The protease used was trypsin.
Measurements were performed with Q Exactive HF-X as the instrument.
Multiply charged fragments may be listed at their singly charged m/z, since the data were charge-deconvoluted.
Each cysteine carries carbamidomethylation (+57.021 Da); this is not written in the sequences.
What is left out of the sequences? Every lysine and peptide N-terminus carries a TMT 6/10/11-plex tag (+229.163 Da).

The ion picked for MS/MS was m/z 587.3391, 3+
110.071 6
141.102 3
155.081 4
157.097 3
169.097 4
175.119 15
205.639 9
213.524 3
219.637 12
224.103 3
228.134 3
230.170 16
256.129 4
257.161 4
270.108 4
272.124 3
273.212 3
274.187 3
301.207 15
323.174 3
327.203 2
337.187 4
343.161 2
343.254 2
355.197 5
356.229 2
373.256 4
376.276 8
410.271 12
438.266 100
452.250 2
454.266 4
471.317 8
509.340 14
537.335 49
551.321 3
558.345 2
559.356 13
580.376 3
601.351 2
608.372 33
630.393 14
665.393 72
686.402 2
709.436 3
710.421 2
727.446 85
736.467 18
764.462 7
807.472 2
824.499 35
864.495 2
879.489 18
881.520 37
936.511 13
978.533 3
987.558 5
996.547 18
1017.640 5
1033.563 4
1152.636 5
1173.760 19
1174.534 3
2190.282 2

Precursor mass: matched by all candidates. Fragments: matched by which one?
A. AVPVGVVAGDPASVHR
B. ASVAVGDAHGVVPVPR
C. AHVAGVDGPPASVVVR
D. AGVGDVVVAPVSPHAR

Answer: C

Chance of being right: 99%
Peak labels: 110.071 H immonium | 141.102 internal PA-CO | 155.081 internal GP | 157.097 internal GV | 169.097 internal PA | 175.119 y1+ | 219.637 b2++ | 228.134 internal VAG | 230.170 whole tag | 256.129 internal PAS | 257.161 y2-NH3+ | 270.108 internal DGP | 272.124 internal GVD | 273.212 a1+ | 274.187 y2+ | 301.207 b1+ | 323.174 internal GPPA | 327.203 internal VAGV | 343.161 internal AGVD | 355.197 internal PASV | 356.229 y3-NH3+ | 373.256 y3+ | 410.271 a2+ | 438.266 b2+ | 452.250 internal PPASV | 454.266 internal PASVV | 509.340 a3+ | 537.335 b3+ | 551.321 internal PPASVV | 559.356 y5+ | 580.376 a4+ | 608.372 b4+ | 630.393 y6+ | 665.393 b5+ | 709.436 y7-H2O+ | 710.421 y7-NH3+ | 727.446 y7+ | 736.467 a6+ | 764.462 b6+ | 807.472 y8-NH3+ | 824.499 y8+ | 864.495 y9-NH3+ | 879.489 b7+ | 881.520 y9+ | 936.511 b8+ | 978.533 y10-H2O+ | 996.547 y10+ | 1033.563 b9+ | 1152.636 y12+